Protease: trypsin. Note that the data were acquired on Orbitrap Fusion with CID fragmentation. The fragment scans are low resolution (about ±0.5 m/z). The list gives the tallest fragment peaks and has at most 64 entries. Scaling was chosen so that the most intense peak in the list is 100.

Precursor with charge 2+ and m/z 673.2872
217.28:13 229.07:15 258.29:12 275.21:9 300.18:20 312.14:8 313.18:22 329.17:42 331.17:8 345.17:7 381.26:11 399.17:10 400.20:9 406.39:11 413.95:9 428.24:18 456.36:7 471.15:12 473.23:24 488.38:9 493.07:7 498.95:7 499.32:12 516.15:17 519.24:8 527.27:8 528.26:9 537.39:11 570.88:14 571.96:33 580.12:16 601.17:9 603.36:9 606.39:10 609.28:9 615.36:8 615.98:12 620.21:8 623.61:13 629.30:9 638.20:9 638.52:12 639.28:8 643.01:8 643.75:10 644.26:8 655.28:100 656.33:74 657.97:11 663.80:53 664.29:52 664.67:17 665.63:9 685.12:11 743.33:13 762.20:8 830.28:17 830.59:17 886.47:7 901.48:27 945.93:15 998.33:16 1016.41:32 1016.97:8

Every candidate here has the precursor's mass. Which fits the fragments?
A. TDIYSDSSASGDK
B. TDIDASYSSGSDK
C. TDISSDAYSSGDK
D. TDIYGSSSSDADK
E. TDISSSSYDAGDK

Selected: B, TDIDASYSSGSDK. b and y ions matched in the spectrum: 5 for A, 10 for B, 5 for C, 5 for D and 2 for E.

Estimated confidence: 0.99
Fragment assignments:
mz,ion
663.80,precursor-H2O 2+
1016.41,y10
901.48,y9
830.28,y8
516.15,b5
580.12,y6
743.33,y7
406.39,y4
488.38,a5
603.36,b6
312.14,b3-H2O
331.17,y3-H2O
493.07,y5